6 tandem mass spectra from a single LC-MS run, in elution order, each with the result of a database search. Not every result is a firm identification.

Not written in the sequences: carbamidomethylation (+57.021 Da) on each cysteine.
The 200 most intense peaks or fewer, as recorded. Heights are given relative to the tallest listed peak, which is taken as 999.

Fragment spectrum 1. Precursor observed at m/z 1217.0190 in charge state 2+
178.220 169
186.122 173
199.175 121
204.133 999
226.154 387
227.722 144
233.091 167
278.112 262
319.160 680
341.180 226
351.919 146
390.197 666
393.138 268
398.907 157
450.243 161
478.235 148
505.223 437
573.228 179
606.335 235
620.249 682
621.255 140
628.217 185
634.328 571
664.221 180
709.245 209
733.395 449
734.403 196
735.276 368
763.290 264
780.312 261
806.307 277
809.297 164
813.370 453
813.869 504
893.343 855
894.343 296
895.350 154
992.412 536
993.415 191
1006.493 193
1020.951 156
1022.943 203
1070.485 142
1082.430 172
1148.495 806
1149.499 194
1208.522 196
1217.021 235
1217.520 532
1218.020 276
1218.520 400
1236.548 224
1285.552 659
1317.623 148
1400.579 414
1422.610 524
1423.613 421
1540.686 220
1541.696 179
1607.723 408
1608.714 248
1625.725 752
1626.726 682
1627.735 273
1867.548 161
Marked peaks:
ion	m/z
y2-H2O	186.122
y2	204.133
int(PK)	226.154
b2	278.112
y3	319.160
int(PKD)	341.180
y4	390.197
b3	393.138
int(PKDH)	478.235
y5	505.223
y6	620.249
y6 iso1	621.255
int(PKDHGV)	634.328
b7	709.245
y7	735.276
y8	806.307
y16++	813.370
y16++ iso1	813.869
y9	893.343
y9 iso1	894.343
y9 iso2	895.350
y10	992.412
y10 iso1	993.415
y21++	1020.951
p++	1217.021
p++ iso1	1217.520
p++ iso2	1218.020
p++ iso3	1218.520
b12	1285.552
y14	1400.579
b15	1540.686
b15 iso1	1541.696
y16-H2O	1607.723
y16-H2O iso1	1608.714
y16	1625.725
y16 iso1	1626.726
y16 iso2	1627.735
Proposed sequence: YNN[+0.9840]GSDGVPKDHGVVSADDDADGK (0.98)

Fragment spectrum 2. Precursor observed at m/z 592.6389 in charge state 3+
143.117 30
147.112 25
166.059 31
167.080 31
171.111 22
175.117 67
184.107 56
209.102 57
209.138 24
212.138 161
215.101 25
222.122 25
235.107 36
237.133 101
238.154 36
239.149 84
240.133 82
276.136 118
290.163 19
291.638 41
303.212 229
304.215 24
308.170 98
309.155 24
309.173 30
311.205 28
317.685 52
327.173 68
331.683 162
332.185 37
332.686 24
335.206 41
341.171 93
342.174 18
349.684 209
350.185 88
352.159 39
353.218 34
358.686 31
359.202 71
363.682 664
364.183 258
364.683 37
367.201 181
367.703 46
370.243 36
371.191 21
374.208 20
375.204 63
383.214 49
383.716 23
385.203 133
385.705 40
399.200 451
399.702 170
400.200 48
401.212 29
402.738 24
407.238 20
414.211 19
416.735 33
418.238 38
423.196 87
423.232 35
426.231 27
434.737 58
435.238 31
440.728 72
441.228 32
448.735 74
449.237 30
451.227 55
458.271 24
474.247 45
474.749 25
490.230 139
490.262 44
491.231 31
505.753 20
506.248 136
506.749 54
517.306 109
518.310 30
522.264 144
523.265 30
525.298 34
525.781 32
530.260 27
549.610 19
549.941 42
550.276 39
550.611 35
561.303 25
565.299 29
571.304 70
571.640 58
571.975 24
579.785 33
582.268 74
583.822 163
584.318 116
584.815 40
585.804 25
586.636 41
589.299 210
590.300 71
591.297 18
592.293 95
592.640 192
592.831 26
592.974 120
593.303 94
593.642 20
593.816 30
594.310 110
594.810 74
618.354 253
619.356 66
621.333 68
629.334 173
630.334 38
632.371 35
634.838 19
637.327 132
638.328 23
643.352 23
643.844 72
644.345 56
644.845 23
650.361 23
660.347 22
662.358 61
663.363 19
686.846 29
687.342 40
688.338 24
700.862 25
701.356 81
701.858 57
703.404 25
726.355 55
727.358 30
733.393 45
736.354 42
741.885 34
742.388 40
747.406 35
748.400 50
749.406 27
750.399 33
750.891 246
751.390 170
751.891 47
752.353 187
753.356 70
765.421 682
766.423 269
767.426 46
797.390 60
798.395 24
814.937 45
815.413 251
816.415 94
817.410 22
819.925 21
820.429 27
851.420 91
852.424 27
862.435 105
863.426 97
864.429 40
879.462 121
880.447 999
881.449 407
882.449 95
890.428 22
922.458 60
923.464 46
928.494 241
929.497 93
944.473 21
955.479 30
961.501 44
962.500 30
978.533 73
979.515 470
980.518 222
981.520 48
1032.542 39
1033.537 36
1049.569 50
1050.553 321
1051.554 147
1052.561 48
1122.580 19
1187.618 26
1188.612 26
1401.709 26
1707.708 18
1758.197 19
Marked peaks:
ion	m/z
int(AV-CO)	143.117
y1	147.112
int(AV)	171.111
int(HA)	209.102
int(VH-CO)	209.138
b2-CH4SO	212.138
int(VD)	215.101
int(VH)	237.133
b2	276.136
y2	303.212
y2 iso1	304.215
int(VHA)	308.170
int(VHA) iso1	309.173
b3-CH4SO	311.205
int(DVH)	352.159
b6++	363.682
b6++ iso1	364.183
b6++ iso2	364.683
y6-H2O++	374.208
b3	375.204
y6++	383.214
y6++ iso1	383.716
b7++	399.200
b7++ iso1	399.702
b7++ iso2	400.200
y3-NH3	401.212
int(VHAV)	407.238
y3	418.238
int(DVHA)	423.196
b4-CH4SO	426.231
y7++	440.728
y7++ iso1	441.228
b8++	448.735
b8++ iso1	449.237
int(VDVH)	451.227
b4	490.230
y8++	490.262
b4 iso1	491.231
b9++	506.248
b9++ iso1	506.749
y4	517.306
y4 iso1	518.310
b5-CH4SO	525.298
y9++	525.781
a5	561.303
p-CH4SO+++	571.304
p-CH4SO+++ iso1	571.640
p-CH4SO+++ iso2	571.975
b10++	579.785
p-H2O+++	586.636
b5	589.299
b5 iso1	590.300
p+++	592.640
p+++ iso1	592.974
p+++ iso2	593.303
p+++ iso3	593.642
y10++	594.310
y10++ iso1	594.810
y5	618.354
y5 iso1	619.356
y11-H2O++	634.838
y11++	643.844
y11++ iso1	644.345
y11++ iso2	644.845
b6-CH4SO	662.358
b6-CH4SO iso1	663.363
y12++	701.356
y12++ iso1	701.858
b6	726.355
b6 iso1	727.358
b7-CH4SO	733.393
y13-H2O++	741.885
y13-H2O++ iso1	742.388
y6-H2O	747.406
y6-NH3	748.400
y6-NH3 iso1	749.406
y13++	750.891
y13++ iso1	751.390
y13++ iso2	751.891
y6	765.421
y6 iso1	766.423
y6 iso2	767.426
b7	797.390
b7 iso1	798.395
y14++	814.937
y7-H2O	862.435
y7-NH3	863.426
y7-NH3 iso1	864.429
y7	880.447
y7 iso1	881.449
y7 iso2	882.449
y8-H2O	961.501
y8-H2O iso1	962.500
y8	979.515
y8 iso1	980.518
y8 iso2	981.520
y9-H2O	1032.542
y9-H2O iso1	1033.537
y9	1050.553
y9 iso1	1051.554
y9 iso2	1052.561
y10	1187.618
y10 iso1	1188.612
y12	1401.709
Proposed sequence: M[+15.9949]KVDVHAVN[+0.9840]FTVDRK (0.99)

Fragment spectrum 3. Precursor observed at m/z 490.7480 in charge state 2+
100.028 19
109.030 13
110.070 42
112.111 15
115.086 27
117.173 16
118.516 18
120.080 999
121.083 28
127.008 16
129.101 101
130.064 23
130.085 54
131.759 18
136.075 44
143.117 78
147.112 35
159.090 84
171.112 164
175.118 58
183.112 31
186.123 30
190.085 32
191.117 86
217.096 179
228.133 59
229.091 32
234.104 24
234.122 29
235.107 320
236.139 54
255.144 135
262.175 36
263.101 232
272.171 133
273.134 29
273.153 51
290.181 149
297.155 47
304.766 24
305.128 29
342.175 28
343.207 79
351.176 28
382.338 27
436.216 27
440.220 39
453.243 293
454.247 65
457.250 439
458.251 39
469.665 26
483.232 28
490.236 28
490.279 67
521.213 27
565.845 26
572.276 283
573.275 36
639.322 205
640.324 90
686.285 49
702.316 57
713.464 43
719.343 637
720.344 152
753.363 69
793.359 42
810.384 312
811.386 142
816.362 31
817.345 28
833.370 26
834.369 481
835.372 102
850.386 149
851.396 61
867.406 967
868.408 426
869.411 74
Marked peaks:
ion	m/z
imm(Y)	136.075
a2	143.117
imm(W)	159.090
b2	171.112
y1-NH3	186.123
b3	228.133
int(GGN)	229.091
y2-H2O	272.171
y2-NH3	273.153
y2	290.181
b4	342.175
y3-NH3	436.216
y3	453.243
y3 iso1	454.247
int(GNWY)	521.213
y4	639.322
y4 iso1	640.324
y5	753.363
y6-NH3	793.359
y6	810.384
y6 iso1	811.386
y7-NH3	850.386
y7-NH3 iso1	851.396
y7	867.406
y7 iso1	868.408
y7 iso2	869.411
Proposed sequence: LGGNWYSR[+28.0313] (0.80) / other (0.20)

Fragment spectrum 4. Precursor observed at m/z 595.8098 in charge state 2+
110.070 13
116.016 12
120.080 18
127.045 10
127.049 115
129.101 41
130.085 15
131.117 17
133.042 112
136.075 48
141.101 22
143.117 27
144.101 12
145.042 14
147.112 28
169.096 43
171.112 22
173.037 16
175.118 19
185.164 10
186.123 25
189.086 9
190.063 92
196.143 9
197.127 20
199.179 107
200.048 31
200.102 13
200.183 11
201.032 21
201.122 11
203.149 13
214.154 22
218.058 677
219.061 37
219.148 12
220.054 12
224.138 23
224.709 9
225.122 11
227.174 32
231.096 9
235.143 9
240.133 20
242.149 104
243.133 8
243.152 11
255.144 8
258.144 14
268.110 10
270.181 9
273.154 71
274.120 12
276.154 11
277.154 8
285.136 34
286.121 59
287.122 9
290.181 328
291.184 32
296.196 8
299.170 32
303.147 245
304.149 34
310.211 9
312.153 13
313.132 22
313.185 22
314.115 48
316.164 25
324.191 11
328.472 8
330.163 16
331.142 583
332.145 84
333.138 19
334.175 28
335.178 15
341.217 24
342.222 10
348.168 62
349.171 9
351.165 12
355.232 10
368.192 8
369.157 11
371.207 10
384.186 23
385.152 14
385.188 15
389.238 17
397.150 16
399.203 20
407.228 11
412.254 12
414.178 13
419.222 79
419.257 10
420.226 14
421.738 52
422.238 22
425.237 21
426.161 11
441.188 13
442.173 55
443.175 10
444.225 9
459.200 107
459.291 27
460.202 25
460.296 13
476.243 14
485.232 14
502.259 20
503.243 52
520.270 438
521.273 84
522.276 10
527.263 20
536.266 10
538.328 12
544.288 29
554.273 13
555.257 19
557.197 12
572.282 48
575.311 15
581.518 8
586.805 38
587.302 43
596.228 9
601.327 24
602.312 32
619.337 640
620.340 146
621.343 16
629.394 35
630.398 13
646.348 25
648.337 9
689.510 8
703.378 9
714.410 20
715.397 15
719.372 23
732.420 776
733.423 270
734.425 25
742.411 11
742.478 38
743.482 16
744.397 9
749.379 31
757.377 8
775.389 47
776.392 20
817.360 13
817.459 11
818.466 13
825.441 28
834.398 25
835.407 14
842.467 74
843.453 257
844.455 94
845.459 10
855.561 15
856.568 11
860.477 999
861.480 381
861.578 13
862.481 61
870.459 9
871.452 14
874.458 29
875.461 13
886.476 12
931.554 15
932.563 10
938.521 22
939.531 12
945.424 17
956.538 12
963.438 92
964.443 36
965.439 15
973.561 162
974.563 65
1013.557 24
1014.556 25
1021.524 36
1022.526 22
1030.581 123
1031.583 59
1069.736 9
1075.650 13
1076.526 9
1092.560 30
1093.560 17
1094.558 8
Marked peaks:
ion	m/z
a1	133.042
int(GI-CO)	143.117
int(GI)	171.112
y1-NH3	186.123
a2	190.063
b2-H2O	200.048
int(VT)	201.122
y1	203.149
int(IQ-CO)	214.154
b2	218.058
b2 iso1	219.061
int(TE)	231.096
int(IQ)	242.149
int(IQ) iso1	243.152
y2-NH3	273.154
y2	290.181
y2 iso1	291.184
int(GIQ)	299.170
a3	303.147
a3 iso1	304.149
int(VTE-H2O)	312.153
b3-H2O	313.132
int(VTE)	330.163
b3	331.142
b3 iso1	332.145
int(QLV)	341.217
int(QLV) iso1	342.222
int(IQL)	355.232
int(GIQL)	412.254
y3	419.222
y3 iso1	420.226
y7-H2O++	421.738
y7-H2O++ iso1	422.238
b4-H2O	441.188
b4-NH3	442.173
b4-NH3 iso1	443.175
b4	459.200
b4 iso1	460.202
y4-H2O	502.259
y4-NH3	503.243
y4	520.270
y4 iso1	521.273
y4 iso2	522.276
a5	544.288
b5-H2O	554.273
b5-NH3	555.257
b5	572.282
p-H2O++	586.805
p-NH3++	587.302
y5-H2O	601.327
y5-NH3	602.312
y5	619.337
y5 iso1	620.340
y5 iso2	621.343
y6-H2O	714.410
y6-NH3	715.397
y6	732.420
y6 iso1	733.423
y6 iso2	734.425
y7-H2O	842.467
y7-NH3	843.453
y7-NH3 iso1	844.455
y7-NH3 iso2	845.459
y7	860.477
y7 iso1	861.480
y7 iso2	862.481
y8-NH3	956.538
y8	973.561
y8 iso1	974.563
y9-NH3	1013.557
y9-NH3 iso1	1014.556
y9	1030.581
y9 iso1	1031.583
Proposed sequence: CGIQLVTESR[+28.0313] (0.85) / other (0.15)

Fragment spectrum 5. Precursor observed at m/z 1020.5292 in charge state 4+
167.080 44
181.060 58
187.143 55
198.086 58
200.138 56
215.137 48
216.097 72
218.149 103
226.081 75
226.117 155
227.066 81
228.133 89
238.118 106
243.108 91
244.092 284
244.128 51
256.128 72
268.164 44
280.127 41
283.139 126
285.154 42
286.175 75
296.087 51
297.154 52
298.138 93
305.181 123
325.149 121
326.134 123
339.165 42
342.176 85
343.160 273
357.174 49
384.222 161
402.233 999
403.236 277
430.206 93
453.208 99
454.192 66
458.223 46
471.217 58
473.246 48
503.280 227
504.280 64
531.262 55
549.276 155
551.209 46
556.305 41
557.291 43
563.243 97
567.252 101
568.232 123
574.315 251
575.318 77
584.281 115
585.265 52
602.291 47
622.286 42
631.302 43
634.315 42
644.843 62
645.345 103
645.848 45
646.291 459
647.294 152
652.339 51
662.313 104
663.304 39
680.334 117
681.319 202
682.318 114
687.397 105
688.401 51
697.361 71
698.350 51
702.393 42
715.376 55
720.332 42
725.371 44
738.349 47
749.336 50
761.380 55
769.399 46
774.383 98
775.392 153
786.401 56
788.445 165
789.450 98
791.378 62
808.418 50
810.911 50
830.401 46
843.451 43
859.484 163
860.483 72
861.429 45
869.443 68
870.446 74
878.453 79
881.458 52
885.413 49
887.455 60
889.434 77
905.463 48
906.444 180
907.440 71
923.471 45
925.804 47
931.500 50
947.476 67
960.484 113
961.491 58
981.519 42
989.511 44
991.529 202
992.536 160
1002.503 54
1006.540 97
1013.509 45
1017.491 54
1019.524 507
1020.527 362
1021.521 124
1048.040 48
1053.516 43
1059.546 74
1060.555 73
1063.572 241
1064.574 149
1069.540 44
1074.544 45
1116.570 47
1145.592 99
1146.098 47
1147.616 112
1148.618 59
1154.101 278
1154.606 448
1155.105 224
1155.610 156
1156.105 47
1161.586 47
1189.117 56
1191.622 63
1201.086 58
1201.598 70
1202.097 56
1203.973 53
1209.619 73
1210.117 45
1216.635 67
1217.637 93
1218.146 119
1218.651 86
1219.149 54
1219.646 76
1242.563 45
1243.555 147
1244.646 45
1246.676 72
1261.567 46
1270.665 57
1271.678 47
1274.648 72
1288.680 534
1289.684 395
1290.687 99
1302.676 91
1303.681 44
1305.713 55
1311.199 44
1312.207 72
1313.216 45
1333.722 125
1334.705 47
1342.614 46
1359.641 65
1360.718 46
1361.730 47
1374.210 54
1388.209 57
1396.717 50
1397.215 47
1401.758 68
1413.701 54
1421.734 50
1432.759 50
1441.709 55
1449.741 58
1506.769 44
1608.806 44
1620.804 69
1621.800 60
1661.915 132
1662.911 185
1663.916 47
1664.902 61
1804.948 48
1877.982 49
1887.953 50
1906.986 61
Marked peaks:
ion	m/z
int(TL-CO)	187.143
y2-H2O	200.138
int(TL)	215.137
a2	216.097
y2	218.149
b2-H2O	226.081
int(PQ)	226.117
b2-NH3	227.066
int(VQ)	228.133
int(PSA-H2O)	238.118
int(QN)	243.108
b2	244.092
int(KD)	244.128
int(PSA)	256.128
int(VVS-H2O)	268.164
int(PQG)	283.139
int(NLG)	285.154
int(VVS)	286.175
y3	305.181
b3-H2O	325.149
b3-NH3	326.134
int(VQN)	342.176
b3	343.160
int(ATPS)	357.174
y4-H2O	384.222
y4	402.233
y4 iso1	403.236
int(PQGF)	430.206
b4-H2O	453.208
b4-NH3	454.192
int(KDDV)	458.223
b4	471.217
y5	503.280
y5 iso1	504.280
int(PGYGR)	531.262
y6-H2O	556.305
y6-NH3	557.291
b5-H2O	567.252
b5-NH3	568.232
y6	574.315
y6 iso1	575.318
b5	585.265
int(PQGFAT)	602.291
b11-NH3++	622.286
y13++	644.843
int(PGYGRN[+0.9840])	646.291
int(PGYGRN[+0.9840]) iso1	647.294
b12++	680.334
b6-NH3	681.319
b6-NH3 iso1	682.318
y7	687.397
y7 iso1	688.401
b19+++	697.361
b6	698.350
y8	788.445
y8 iso1	789.450
y9	859.484
y9 iso1	860.483
b16-NH3++	878.453
b8-NH3	885.413
y10-NH3	989.511
y10	1006.540
b9-NH3	1013.509
p++++	1020.527
y11	1063.572
y11 iso1	1064.574
y22-NH3++	1145.592
y22-NH3++ iso1	1146.098
y22++	1154.101
y22++ iso1	1154.606
y22++ iso2	1155.105
y22++ iso3	1155.610
y12	1191.622
b22-NH3++	1201.086
b11-H2O	1242.563
b11-NH3	1243.555
y13-H2O	1270.665
y13-H2O iso1	1271.678
y13	1288.680
y13 iso1	1289.684
y13 iso2	1290.687
y25-NH3++	1302.676
y25++	1311.199
b12-NH3	1342.614
b12	1359.641
y26++	1360.718
y14	1401.758
y16	1661.915
y16 iso1	1662.911
y16 iso2	1663.916
y34++	1804.948
b35++	1887.953
Proposed sequence: QDVQNLGFKDDVVSVKPGYGRN[+0.9840]FLIPQGFATLATPSAK (0.70) / QDVQNLGFKDDVVSVKPGYGR[+0.9840]NFLIPQGFATLATPSAK (0.15)
Localization is not certain.

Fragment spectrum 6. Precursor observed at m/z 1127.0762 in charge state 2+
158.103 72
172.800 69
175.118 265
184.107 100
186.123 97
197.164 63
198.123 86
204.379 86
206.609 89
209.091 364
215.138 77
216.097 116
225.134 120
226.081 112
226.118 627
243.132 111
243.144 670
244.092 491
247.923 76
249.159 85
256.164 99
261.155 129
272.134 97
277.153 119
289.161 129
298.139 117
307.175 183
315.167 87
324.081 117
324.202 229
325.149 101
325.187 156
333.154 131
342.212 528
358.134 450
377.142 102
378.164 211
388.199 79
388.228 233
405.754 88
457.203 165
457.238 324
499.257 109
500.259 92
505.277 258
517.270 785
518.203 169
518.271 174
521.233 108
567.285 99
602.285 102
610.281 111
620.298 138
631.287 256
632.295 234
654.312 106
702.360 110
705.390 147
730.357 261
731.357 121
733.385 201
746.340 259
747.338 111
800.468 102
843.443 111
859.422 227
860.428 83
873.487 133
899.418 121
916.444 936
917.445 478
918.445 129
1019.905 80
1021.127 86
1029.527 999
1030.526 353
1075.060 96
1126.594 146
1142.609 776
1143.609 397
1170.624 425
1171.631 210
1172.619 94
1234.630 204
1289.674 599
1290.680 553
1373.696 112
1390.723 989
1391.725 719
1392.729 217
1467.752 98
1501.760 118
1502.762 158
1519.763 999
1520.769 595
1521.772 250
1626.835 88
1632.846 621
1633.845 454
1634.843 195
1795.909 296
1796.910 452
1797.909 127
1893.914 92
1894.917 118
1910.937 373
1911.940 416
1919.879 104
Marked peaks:
ion	m/z
y1	175.118
int(LE-CO)	215.138
b2-H2O	225.134
b2-NH3	226.118
int(LE)	243.132
b2	243.144
int(YL-CO)	249.159
y2-NH3	272.134
int(YL)	277.153
y2	289.161
b3-H2O	324.202
b3-NH3	325.187
b3	342.212
int(VDY)	378.164
y3	388.228
b4	457.238
y4-H2O	499.257
y4-H2O iso1	500.259
y4	517.270
y4 iso1	518.271
b5-H2O	602.285
b5	620.298
a6	705.390
b6	733.385
y6	746.340
y6 iso1	747.338
y7	859.422
y7 iso1	860.428
y8-NH3	899.418
y8	916.444
y8 iso1	917.445
y8 iso2	918.445
y9	1029.527
y9 iso1	1030.526
y10	1142.609
y10 iso1	1143.609
y11	1289.674
y11 iso1	1290.680
y12-NH3	1373.696
y12	1390.723
y12 iso1	1391.725
y12 iso2	1392.729
y13-H2O	1501.760
y13-H2O iso1	1502.762
y13	1519.763
y13 iso1	1520.769
y13 iso2	1521.772
y14	1632.846
y14 iso1	1633.845
y14 iso2	1634.843
y15	1795.909
y15 iso1	1796.910
y15 iso2	1797.909
y16-NH3	1893.914
y16-NH3 iso1	1894.917
y16	1910.937
y16 iso1	1911.940
Proposed sequence: NKVDYLETFILGLNDEVNR selected as M+1 (0.99)

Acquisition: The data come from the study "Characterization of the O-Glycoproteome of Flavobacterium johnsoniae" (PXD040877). Derived from Flavobacterium johnsoniae UW101. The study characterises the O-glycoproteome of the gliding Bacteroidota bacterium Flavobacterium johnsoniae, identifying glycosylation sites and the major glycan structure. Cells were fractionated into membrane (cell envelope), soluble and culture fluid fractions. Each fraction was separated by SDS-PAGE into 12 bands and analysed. Recorded for this sample: strain: UW101; material: soluble fraction; extract: SDS-PAGE gel bands, trypsin digest. The peptides come from proteins digested with trypsin. Measured on Orbitrap Fusion Lumos.